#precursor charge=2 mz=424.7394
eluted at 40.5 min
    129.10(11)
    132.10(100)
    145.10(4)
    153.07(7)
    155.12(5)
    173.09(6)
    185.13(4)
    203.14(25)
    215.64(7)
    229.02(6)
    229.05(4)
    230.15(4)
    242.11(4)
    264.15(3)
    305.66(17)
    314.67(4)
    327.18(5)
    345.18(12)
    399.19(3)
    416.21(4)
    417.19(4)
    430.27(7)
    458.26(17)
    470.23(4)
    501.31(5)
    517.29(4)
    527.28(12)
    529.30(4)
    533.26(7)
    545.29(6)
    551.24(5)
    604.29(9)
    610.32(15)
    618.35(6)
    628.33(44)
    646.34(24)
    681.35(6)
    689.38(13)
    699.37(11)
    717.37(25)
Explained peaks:
ion	m/z
y1	132.10
y2	203.14
b2	230.15
b3	345.18
b4	458.26
b5	545.29
b6	646.34
b7	717.37
y2-H2O	185.13
b5-H2O	527.28
b5-H2O^2+	264.15
b6-H2O	628.33
b6-H2O^2+	314.67
b7-H2O	699.37
a4	430.27
a5	517.29
a6	618.35
a7	689.38
internal-TA-CO	145.10
internal-TA	173.09
internal-TDIS	417.19
Leading candidate: KTDISTAL (near certain)
Modified residues: none; Formula: C36H65N9O14; Share of listed intensity explained: 73%; Protein match: Neurofilament medium polypeptide (NEFM, P07197); Species: Homo sapiens

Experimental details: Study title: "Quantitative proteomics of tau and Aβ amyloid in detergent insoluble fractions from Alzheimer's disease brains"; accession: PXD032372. The sample was prepared from Homo sapiens. Recorded for this sample: material: frontal cortex; clinical group: Alzheimer's disease. Proteins were proteolysed with Lys-N. Spectra from Orbitrap Eclipse, fragmentation method HCD.